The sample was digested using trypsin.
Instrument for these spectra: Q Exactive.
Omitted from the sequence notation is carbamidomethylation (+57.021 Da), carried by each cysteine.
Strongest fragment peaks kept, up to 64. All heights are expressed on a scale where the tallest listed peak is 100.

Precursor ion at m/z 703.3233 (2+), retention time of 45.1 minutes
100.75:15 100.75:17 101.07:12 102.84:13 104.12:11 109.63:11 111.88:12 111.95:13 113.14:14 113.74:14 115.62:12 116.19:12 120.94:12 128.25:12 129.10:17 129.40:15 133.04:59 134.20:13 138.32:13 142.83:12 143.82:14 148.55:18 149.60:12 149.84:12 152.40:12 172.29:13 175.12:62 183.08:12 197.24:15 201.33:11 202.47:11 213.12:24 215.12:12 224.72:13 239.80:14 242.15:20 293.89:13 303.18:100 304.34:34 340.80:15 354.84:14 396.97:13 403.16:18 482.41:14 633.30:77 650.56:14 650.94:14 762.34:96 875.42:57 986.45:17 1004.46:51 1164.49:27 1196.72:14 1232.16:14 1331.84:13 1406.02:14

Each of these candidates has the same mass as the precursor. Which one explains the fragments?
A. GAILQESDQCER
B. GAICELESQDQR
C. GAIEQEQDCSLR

B fits best. Ion matches (b and y): 3 for A, 8 for B and 3 for C.

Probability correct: 0.99
Peak assignments: 101.07 = a2+ | 133.04 = imm. C(cam) | 175.12 = y1+ | 242.15 = b3+ | 303.18 = y2+ | 403.16 = int(ICE) | 633.30 = y5+ | 762.34 = y6+ | 875.42 = y7+ | 986.45 = y8-H2O+ | 1004.46 = y8+ | 1164.49 = y9+